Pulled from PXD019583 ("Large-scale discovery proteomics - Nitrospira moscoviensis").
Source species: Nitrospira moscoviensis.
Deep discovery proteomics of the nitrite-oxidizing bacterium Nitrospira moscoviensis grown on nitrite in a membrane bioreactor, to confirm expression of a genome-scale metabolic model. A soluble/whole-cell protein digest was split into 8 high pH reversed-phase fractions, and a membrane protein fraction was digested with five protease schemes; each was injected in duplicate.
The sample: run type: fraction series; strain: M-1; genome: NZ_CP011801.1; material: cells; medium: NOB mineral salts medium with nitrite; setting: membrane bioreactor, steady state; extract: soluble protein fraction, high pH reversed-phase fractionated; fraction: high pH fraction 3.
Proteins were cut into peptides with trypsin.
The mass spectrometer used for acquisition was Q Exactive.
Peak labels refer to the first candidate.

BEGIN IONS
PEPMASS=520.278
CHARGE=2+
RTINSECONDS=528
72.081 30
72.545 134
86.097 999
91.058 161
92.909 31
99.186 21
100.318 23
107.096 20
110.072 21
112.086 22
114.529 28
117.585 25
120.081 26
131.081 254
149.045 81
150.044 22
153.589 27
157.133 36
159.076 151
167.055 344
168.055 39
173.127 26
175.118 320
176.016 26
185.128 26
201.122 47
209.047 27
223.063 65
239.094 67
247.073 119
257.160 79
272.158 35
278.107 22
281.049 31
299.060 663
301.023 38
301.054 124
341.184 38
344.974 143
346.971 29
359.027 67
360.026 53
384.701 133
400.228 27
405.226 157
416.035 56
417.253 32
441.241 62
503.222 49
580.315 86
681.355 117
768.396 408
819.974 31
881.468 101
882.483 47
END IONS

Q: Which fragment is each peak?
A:
mz,ion
175.12,y1 +R
417.25,y3 +NK
580.32,y4 +Y
681.36,y5 +T
341.18,y5 2+
768.40,y6 +S
384.70,y6 2+
881.47,y7 +I
441.24,y7 2+
159.08,b2 +SA
272.16,b3 +I
400.23,y3-NH3
131.08,a2
157.13,internal-AI-CO
173.13,internal-IS-CO
185.13,internal-AI
201.12,internal-IS
86.10,immonium L/I
112.09,immonium R-NH3

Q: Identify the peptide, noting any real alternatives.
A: {"SAISTYNKR": "firm, 99%"}

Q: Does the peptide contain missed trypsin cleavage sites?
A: The missed-cleavage count is 1, with no cut after K8.

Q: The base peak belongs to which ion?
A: The peak at m/z 86.097 is assigned to immonium L/I, which represents the immonium ion of leucine or isoleucine.

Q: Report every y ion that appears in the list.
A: y1, y3, y4, y5, y6 and y7.

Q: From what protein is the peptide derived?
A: Putative Outer membrane efflux protein (NITMOv2_3577, A0A0K2GGL0), residues 401 to 409.